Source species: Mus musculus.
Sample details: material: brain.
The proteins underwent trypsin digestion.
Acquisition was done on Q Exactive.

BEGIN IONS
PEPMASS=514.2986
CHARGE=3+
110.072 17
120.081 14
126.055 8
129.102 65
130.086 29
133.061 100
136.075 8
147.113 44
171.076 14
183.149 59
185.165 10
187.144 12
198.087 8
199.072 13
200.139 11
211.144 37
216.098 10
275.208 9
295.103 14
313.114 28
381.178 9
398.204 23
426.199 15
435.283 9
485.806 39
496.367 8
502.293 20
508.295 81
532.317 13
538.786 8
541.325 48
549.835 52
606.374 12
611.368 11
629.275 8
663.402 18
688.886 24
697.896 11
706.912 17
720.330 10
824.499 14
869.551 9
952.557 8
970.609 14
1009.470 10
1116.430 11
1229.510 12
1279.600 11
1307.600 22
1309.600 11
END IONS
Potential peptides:
1. QSNIQTLDRPIKK: 0.99
PTMs: none
Theoretical neutral mass: 1539.8733 Da
Explained intensity: 61%
Cleavages seen: 8 of 12
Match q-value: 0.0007
Protein: BTB/POZ domain-containing protein KCTD16 (Kctd16, Q5DTY9)
Organism: Mus musculus
Peak labels:
147.11,y1
275.21,y2
869.55,y7
435.28,y7(2+)
970.61,y8
485.81,y8(2+)
549.84,y9(2+)
606.37,y10(2+)
663.40,y11(2+)
706.91,y12(2+)
216.10,b2
697.90,b12(2+)
129.10,y1-H2O
130.09,y1-NH3
541.33,y9-NH3(2+)
198.09,b2-H2O
199.07,b2-NH3
313.11,b3-NH3
426.20,b4-NH3
688.89,b12-H2O(2+)
508.30,prec-H2O(3+)
183.15,internal-PI-CO
211.14,internal-PI